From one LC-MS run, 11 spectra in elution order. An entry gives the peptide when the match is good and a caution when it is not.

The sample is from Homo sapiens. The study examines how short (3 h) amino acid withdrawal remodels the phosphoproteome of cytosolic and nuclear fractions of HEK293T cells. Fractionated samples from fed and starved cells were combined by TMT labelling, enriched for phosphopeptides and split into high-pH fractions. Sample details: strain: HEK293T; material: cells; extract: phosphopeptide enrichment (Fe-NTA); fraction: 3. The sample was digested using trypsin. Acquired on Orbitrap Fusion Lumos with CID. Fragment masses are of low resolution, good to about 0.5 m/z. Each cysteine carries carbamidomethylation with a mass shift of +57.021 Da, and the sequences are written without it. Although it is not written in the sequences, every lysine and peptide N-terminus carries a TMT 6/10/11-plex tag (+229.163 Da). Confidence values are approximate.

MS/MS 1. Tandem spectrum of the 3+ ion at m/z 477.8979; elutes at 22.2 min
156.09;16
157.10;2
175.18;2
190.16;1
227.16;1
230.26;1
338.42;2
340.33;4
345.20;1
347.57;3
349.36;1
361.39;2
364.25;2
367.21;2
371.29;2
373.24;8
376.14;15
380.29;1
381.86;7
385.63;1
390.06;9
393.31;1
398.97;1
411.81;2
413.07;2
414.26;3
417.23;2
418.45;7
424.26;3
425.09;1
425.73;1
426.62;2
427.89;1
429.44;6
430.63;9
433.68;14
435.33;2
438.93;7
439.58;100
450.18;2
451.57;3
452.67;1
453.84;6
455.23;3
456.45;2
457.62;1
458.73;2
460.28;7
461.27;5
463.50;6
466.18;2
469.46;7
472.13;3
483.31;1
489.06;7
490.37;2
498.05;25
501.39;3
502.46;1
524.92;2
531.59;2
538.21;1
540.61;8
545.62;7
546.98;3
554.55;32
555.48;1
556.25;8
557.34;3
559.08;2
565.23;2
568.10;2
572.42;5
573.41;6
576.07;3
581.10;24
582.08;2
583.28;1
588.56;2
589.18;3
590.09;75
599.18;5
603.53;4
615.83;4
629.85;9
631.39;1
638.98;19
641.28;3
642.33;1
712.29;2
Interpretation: ALSAS(+79.97)HTDLAH
Assignment confidence: probable
Error: -2.7 ppm
Interpreted peaks:
156.09: y1
390.06: b6-H3PO4++
414.26: b2
417.23: y8-H3PO4++
430.63: y7++
455.23: y4
466.18: y8++
498.05: b8-H3PO4++
501.39: b3
502.46: b3 isotope
554.55: b9-H3PO4++
556.25: y5
557.34: y5 isotope
572.42: b4
590.09: b10-H3PO4++
629.85: b10-H2O++
638.98: b10++

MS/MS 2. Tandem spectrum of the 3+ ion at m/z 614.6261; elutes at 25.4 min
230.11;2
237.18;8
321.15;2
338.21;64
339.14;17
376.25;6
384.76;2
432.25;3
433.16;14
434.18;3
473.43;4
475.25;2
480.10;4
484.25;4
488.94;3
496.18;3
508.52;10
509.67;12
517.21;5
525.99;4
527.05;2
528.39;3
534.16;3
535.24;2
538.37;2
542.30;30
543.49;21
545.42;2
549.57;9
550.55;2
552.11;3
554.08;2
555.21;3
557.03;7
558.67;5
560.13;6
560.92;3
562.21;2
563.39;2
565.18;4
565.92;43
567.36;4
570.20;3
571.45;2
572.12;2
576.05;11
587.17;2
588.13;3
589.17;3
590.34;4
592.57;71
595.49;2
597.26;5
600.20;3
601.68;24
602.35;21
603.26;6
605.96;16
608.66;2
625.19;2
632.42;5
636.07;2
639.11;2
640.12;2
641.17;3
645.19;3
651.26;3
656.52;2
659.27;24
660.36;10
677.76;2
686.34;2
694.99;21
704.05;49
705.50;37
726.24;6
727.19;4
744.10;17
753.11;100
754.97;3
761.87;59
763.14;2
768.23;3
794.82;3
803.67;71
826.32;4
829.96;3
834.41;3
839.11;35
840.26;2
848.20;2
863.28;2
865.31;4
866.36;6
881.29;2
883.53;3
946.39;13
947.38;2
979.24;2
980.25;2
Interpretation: GTAT(+79.97)PELHTATDYR
Assignment confidence: probable
Lower-ranked matches: GT(+79.97)ATPELHTATDYR - unlikely
Error: +0.3 ppm
Species: Homo sapiens
Interpreted peaks for the first candidate:
338.21: y2
509.67: b8-H3PO4++
542.30: b4-H3PO4
601.68: y10++
704.05: b12-H3PO4++
744.10: b12-H2O++
753.11: b12++
866.36: b6

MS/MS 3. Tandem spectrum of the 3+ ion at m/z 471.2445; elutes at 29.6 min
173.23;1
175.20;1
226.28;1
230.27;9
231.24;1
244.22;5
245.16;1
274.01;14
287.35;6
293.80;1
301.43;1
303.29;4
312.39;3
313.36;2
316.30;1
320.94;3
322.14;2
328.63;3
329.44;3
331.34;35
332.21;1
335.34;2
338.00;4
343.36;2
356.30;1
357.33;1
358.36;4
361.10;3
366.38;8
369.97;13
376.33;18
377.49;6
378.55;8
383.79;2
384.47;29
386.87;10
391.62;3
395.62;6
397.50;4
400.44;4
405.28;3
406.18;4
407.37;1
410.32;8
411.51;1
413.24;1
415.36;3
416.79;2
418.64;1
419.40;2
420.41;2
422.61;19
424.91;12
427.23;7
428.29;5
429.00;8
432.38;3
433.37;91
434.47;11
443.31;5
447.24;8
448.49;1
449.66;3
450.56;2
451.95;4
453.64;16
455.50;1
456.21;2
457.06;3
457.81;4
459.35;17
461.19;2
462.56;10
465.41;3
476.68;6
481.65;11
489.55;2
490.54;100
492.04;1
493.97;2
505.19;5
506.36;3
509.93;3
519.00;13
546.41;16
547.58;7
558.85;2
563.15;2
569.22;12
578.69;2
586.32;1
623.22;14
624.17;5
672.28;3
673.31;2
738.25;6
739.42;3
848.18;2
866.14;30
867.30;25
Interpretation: S(+79.97)PEDQLGK
Assignment confidence: confident
Error: -3.2 ppm
Species: Homo sapiens
Interpreted peaks:
274.01: y3++
369.97: b4++
376.33: y1
377.49: y1 isotope
424.91: b5-H2O++
433.37: y2
434.47: y2 isotope
490.54: b6++
519.00: b7++
546.41: y3
547.58: y3 isotope
623.22: b3
624.17: b3 isotope
738.25: b4
739.42: b4 isotope

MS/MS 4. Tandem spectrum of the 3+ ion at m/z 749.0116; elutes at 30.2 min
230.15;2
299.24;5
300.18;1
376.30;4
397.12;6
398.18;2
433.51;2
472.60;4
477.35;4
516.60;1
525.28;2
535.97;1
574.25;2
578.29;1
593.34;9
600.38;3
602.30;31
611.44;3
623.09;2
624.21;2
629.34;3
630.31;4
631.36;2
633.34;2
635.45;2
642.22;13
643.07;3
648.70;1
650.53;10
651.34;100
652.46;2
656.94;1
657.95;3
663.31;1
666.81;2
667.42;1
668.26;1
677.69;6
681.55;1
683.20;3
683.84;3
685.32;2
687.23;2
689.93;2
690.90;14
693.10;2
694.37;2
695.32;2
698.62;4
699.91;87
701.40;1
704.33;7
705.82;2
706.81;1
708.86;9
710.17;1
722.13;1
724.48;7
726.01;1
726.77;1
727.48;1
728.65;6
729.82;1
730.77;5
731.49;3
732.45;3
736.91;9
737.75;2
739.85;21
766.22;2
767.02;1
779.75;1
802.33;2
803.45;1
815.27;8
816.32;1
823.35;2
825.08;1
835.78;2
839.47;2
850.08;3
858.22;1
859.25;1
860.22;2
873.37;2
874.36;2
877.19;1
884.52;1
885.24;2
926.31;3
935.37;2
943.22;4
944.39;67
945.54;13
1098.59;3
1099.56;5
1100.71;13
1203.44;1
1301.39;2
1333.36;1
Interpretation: AGLESGAEPGDGDS(+79.97)DTTK
Assignment confidence: possible
Lower-ranked matches: AGLESGAEPGDGDSDT(+79.97)TK - possible
Species: Homo sapiens
Interpreted peaks for the first candidate:
376.30: y1
477.35: y2
600.38: b4
602.30: y10-H3PO4++ or y9++
642.22: y10-H2O++
651.34: y10++
687.23: b5
730.77: y13-H3PO4++
815.27: b7
816.32: b7 isotope
835.78: b16-H3PO4++
944.39: b8 or y16++
1098.59: b10
1301.39: y10

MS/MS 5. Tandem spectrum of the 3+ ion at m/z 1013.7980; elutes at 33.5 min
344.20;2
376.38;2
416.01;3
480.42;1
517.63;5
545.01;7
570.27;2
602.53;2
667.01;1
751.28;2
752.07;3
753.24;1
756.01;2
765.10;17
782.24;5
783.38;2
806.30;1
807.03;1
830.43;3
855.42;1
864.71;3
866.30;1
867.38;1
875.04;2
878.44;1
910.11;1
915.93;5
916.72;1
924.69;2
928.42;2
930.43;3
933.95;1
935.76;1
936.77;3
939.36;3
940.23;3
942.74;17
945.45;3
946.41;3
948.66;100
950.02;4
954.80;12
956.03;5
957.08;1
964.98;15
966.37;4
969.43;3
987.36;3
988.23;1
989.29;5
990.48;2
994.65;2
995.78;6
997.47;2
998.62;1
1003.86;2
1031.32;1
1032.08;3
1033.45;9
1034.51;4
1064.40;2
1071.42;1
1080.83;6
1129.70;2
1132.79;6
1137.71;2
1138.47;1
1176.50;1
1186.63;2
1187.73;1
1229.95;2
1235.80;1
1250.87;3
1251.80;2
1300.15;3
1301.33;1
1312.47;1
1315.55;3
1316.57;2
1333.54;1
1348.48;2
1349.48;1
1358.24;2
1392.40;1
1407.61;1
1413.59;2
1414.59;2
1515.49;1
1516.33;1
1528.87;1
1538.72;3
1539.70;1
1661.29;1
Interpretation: NPEPDS(+79.97)DEHT(+79.97)PVEDEEPKK
Assignment confidence: confident
Error: -1.5 ppm
Species: Homo sapiens
Interpreted peaks:
416.01: y3++
545.01: y5++
570.27: b3
602.53: y6++
765.10: y9++
782.24: b5
783.38: b5 isotope
830.43: y3
939.36: y12-H3PO4++
942.74: y4-NH3
966.37: b7-H3PO4
1032.08: b15-H2O++
1080.83: y14-H3PO4++
1129.70: y14++
1413.59: b10-H3PO4
1414.59: b10-H3PO4 isotope

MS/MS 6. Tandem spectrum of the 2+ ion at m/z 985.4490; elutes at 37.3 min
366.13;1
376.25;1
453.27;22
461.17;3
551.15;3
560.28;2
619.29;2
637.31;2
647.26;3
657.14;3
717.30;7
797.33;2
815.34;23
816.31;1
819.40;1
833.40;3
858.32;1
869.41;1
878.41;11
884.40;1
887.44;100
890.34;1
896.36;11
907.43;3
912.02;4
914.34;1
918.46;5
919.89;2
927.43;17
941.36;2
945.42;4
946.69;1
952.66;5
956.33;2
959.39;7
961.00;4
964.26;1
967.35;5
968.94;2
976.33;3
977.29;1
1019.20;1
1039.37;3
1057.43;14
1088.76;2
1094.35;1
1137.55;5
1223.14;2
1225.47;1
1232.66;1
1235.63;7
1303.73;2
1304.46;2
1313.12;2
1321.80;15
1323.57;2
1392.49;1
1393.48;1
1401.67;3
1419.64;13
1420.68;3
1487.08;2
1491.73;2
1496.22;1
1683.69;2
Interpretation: GPS(+79.97)PSPVGS(+79.97)PASVAQSR
Assignment confidence: probable
Error: -3.8 ppm
Species: Homo sapiens
Interpreted peaks:
366.13: b2-H2O
453.27: b3-H3PO4
461.17: y4
551.15: b3
560.28: y5
637.31: b5-H3PO4
647.26: y6
717.30: b5-H2O
797.33: y8-H2O
815.34: y8
816.31: y8 isotope
833.40: b7-H3PO4
884.40: y9-H3PO4
890.34: b8-H3PO4
941.36: y10-H3PO4
976.33: p-H2O++
1039.37: y10
1057.43: b9-H3PO4
1137.55: y12-H3PO4
1225.47: b11-H3PO4
1235.63: y12
1321.80: y14-H3PO4
1323.57: b11
1392.49: b12-H2O
1401.67: y14-H2O
1419.64: y14
1420.68: y14 isotope

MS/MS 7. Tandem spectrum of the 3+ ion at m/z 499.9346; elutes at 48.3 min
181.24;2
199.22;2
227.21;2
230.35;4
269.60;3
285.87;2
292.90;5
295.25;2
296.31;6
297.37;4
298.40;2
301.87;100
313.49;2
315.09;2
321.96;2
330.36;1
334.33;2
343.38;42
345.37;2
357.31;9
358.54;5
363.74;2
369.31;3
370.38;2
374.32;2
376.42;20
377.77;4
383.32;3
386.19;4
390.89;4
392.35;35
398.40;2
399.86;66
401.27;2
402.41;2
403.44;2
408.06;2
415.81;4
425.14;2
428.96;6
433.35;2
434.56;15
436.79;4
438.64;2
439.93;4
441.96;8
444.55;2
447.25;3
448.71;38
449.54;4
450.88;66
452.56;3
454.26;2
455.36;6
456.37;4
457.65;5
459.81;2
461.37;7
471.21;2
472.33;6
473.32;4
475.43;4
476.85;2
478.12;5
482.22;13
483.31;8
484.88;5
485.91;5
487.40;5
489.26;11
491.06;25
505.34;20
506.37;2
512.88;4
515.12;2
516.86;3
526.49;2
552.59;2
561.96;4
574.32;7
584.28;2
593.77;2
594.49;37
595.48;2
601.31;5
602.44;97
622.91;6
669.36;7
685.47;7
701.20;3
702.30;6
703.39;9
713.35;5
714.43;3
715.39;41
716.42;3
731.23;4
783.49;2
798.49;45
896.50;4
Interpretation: DSGIIT(+79.97)PEK
Assignment confidence: confident
Error: -4.9 ppm
Species: Homo sapiens
Interpreted peaks:
301.87: b4++
343.38: y4-H3PO4++
376.42: y1
392.35: y4++
399.86: b6-H3PO4++ or y5-H3PO4++
448.71: b6++ or y5++
484.88: y7-H3PO4++
487.40: y2-H2O
489.26: b3
505.34: y2
506.37: y2 isotope
602.44: y3
685.47: y4-H3PO4
715.39: b5
716.42: b5 isotope
798.49: b6-H3PO4 or y5-H3PO4

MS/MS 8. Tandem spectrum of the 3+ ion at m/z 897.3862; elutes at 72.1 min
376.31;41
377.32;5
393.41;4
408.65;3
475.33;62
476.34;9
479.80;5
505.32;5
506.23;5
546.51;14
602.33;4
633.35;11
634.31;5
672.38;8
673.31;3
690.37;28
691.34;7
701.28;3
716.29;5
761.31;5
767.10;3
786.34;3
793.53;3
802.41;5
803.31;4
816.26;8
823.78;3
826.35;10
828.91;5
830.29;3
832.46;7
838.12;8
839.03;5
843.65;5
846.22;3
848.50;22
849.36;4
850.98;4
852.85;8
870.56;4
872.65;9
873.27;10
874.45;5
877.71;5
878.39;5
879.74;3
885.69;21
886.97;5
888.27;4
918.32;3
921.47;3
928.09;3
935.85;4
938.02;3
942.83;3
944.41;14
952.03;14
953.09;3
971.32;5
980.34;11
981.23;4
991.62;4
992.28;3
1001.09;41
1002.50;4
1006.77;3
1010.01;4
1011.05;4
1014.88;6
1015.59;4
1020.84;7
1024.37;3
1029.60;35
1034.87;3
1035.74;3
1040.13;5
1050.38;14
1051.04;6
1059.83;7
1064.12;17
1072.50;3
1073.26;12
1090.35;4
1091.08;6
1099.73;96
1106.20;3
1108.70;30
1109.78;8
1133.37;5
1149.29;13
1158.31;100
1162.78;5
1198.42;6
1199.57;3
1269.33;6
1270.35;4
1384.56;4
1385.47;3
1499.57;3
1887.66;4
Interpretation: YLS(+79.97)ADS(+79.97)GDADDSDADLGSAVK
Assignment confidence: probable
Error: -3.1 ppm
Species: Homo sapiens
Interpreted peaks:
376.31: y1
377.32: y1 isotope
475.33: y2
476.34: y2 isotope
506.23: b2
546.51: y3
633.35: y4
634.31: y4 isotope
672.38: y5-H2O
690.37: y5
691.34: y5 isotope
701.28: b11-H3PO4++
761.31: b5-H3PO4
802.41: b13-H3PO4++
886.97: b14++
944.41: b15++
952.03: b16-H3PO4++
980.34: b17-H3PO4++
1001.09: b16++
1029.60: b17++
1064.12: b18-H2O++
1073.26: b18++
1099.73: b19-H2O++
1108.70: b19++
1149.29: y20++ or b20-H2O++
1158.31: b20++
1198.42: b8
1199.57: b8 isotope
1384.56: b10
1385.47: b10 isotope
1499.57: b11
1887.66: b15

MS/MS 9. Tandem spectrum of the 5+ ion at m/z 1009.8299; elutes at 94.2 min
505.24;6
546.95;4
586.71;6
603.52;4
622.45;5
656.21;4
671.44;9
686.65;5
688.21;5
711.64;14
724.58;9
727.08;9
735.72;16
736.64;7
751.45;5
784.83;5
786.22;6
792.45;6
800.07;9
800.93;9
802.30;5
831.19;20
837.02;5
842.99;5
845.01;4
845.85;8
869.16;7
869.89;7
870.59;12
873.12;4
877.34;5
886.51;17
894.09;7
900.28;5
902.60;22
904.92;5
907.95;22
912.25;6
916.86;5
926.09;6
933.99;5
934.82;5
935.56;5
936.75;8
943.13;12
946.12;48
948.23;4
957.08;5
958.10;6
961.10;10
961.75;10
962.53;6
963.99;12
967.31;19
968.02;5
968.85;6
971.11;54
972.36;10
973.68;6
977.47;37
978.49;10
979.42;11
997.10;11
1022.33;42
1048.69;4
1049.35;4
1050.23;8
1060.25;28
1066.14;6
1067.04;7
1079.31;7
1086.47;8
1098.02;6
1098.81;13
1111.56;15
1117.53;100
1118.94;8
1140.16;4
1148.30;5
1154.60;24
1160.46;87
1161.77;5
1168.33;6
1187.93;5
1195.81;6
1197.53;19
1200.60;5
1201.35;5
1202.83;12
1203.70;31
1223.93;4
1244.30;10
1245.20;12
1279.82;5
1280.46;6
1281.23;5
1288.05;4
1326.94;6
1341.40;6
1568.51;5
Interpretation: MES(+79.97)EGGADDS(+79.97)AEEGDLLDDDDNEDRGDDQLELIKDDEK
Assignment confidence: confident
Error: -3.5 ppm
Species: Homo sapiens
Interpreted peaks:
505.24: y2
724.58: y8++
786.22: b4
802.30: b6-H3PO4
900.28: b6
902.60: y11++
946.12: y20+++
971.11: b7
1086.47: b8
1201.35: b9
1341.40: b11-H3PO4
1568.51: b12

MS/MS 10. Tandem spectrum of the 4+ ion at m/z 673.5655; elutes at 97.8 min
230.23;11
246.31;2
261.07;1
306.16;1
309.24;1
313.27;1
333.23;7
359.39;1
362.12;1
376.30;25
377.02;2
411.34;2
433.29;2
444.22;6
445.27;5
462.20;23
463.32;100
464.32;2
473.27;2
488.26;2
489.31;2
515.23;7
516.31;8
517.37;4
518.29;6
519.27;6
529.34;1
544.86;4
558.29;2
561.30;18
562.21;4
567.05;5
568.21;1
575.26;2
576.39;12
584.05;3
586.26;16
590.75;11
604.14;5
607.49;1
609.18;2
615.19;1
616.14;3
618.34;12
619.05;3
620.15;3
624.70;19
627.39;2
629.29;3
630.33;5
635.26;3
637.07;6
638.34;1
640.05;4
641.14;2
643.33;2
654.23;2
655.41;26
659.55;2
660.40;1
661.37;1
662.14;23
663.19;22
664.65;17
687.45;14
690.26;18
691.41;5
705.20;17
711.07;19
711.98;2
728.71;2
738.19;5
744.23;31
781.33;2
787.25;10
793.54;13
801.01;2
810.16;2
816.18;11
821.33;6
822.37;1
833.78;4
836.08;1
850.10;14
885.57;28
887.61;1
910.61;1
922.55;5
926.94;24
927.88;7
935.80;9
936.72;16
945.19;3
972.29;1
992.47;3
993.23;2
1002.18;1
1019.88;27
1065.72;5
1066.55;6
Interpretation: EEGAAPS(+79.97)PTHVAELATMEVESAR
Assignment confidence: probable
Error: -4.9 ppm
Species: Homo sapiens
Interpreted peaks:
333.23: y3
444.22: y4-H2O
462.20: y4
561.30: y5
562.21: y5 isotope
618.34: y11++
687.45: b5
690.26: y6
691.41: y6 isotope
744.23: b13-H3PO4++
793.54: b13++
801.01: b14-H3PO4++
821.33: y7
822.37: y7 isotope
850.10: b14++
885.57: b15++
922.55: y8
926.94: b16-H2O++
935.80: b16++

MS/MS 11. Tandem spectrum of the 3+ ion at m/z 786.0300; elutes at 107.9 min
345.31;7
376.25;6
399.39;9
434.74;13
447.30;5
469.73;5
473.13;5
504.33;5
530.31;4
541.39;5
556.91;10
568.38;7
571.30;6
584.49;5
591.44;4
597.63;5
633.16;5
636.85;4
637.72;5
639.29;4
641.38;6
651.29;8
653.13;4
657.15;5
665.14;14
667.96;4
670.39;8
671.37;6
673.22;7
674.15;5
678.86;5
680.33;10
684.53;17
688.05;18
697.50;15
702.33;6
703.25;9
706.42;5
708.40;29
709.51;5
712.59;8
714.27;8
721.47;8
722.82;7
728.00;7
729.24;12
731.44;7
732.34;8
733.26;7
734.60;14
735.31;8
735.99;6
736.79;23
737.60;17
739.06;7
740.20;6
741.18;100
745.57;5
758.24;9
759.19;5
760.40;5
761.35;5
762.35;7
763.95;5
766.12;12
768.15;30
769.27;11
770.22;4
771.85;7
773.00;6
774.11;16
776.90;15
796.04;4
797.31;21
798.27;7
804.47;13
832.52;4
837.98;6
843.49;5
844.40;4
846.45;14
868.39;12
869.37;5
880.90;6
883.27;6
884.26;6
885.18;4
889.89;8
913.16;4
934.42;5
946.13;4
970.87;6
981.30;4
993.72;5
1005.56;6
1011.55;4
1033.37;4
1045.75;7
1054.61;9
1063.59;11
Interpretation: NGAVLIADES(+79.97)DPAESMESLV
Assignment confidence: likely
Lower-ranked matches: NGAVLIADESDPAES(+79.97)MESLV - unlikely
Species: Homo sapiens
Interpreted peaks for the first candidate:
571.30: b4
665.14: y6
697.50: b12-H3PO4++ or b11++
797.31: b6 or b14-H3PO4++
846.45: b14++
868.39: b7
869.37: b7 isotope
889.89: b15++
1054.61: b18-H2O++
1063.59: b18++